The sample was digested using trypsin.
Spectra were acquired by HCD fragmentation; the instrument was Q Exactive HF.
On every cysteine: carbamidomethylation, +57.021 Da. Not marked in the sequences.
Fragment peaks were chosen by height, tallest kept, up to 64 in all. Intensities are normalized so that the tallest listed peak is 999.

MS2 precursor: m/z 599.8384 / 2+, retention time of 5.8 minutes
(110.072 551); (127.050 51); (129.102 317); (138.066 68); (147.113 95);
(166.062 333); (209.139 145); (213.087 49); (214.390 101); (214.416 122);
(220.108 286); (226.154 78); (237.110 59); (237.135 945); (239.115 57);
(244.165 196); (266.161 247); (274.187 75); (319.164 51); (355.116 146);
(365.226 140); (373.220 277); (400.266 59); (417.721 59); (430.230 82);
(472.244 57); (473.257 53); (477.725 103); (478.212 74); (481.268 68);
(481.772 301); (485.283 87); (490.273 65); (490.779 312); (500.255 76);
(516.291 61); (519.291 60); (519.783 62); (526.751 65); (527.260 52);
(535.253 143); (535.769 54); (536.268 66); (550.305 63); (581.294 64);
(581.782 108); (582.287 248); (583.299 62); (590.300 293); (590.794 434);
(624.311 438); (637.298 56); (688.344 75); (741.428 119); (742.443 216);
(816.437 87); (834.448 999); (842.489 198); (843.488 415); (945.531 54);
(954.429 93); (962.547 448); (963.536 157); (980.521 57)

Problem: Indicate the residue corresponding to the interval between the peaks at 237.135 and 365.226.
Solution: A difference of 128.091 is observed; it matches lysine (K), residue mass 128.095.

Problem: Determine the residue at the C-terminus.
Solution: That is lysine (K).

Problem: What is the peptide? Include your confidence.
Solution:
  VHKPLPHAGDK, probability 99%

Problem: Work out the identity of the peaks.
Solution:
| m/z | ion |
|---|---|
| 110.072 | imm(H) |
| 129.102 | y(1)-H2O |
| 147.113 | y(1) |
| 209.139 | a(2) |
| 226.154 | KP internal |
| 237.135 | b(2) |
| 266.161 | HK internal |
| 319.164 | y(3) |
| 365.226 | b(3) |
| 417.721 | y(8)^2 |
| 473.257 | y(9)-NH3^2 |
| 481.772 | y(9)^2 |
| 516.291 | PLPHA internal |
| 527.260 | y(5) |
| 550.305 | y(10)^2 |
| 624.311 | y(6) |
| 816.437 | y(8)-H2O |
| 834.448 | y(8) |
| 945.531 | y(9)-NH3 |
| 962.547 | y(9) |

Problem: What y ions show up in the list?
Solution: y1, y3, y5, y6, y8, y9 and y10.

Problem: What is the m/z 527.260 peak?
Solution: That's y(5) at m/z 527.260, in other words the last 5 residues (HAGDK), charge 1+.